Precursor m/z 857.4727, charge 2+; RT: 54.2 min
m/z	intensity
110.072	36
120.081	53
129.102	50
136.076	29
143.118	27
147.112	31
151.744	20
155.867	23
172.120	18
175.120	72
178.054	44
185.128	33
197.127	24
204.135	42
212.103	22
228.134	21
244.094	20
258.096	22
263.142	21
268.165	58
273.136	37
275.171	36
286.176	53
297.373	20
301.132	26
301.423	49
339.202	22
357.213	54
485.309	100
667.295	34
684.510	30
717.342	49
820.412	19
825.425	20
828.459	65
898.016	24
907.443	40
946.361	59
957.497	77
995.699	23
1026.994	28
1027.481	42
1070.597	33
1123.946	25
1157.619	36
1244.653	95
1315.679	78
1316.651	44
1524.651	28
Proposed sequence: unidentified
Observed mass: 1712.931 Da

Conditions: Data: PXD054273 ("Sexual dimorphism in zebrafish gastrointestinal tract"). This sample is of Danio rerio origin. Sample conditions: material: gastrointestinal tract. Digestion protease: trypsin. MS instrument: Q Exactive HF | fragmentation: HCD.